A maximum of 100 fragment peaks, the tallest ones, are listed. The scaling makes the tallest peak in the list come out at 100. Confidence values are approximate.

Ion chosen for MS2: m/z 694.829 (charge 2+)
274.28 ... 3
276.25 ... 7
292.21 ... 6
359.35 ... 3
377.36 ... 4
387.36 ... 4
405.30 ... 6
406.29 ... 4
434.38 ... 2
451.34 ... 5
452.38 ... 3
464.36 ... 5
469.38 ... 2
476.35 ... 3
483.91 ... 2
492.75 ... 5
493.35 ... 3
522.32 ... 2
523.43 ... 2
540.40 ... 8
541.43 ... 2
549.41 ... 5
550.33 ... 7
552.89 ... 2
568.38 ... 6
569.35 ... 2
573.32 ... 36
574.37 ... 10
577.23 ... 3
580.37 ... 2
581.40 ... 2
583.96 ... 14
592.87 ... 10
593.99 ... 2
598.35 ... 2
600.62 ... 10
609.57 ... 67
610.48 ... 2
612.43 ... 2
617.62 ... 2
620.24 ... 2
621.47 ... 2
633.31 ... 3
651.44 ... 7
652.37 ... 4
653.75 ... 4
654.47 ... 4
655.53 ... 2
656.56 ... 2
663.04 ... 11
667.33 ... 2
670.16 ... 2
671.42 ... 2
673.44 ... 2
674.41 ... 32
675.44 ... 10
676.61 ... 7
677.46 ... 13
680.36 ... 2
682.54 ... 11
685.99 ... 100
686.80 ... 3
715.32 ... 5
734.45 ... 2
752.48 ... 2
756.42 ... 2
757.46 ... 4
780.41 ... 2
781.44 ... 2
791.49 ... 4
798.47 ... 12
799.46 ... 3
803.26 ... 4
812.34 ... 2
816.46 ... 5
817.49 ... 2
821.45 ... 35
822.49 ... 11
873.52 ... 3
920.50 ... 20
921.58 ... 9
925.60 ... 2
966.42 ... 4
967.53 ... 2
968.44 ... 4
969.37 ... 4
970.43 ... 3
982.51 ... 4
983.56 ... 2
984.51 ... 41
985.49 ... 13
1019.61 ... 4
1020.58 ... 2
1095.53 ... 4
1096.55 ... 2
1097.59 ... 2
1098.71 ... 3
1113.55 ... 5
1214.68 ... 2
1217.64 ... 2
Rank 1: FGSLYM(+15.99)TPAETR - 99%
Molecular formula: C61H93N15O20S; Backbone bonds with an ion: 8 of 11; Precursor neutral mass: 1387.643 Da
Fragment matches: 276.25: y2; 292.21: b3; 377.36: a4; 476.35: y4; 550.33: b5-H2O; 568.38: b5; 569.35: b5 M+1; 573.32: y5; 574.37: y5 M+1; 583.96: y10-H2O^2+; 592.87: y10^2+; 674.41: y6; 675.44: y6 M+1; 685.99: precursor-H2O^2+; 715.32: b6; 798.47: b7-H2O; 799.46: b7-H2O M+1; 816.46: b7; 817.49: b7 M+1; 821.45: y7; 822.49: y7 M+1; 984.51: y8; 985.49: y8 M+1; 1095.53: b10-H2O; 1096.55: b10-H2O M+1; 1097.59: y9; 1113.55: b10

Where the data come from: Species listed for the study: Bathymodiolus thermophilus and Bathymodiolus azoricus. Conditions of this sample: material: gill tissue. Cleaved with trypsin. Fragment masses are of low resolution, good to about 0.5 m/z.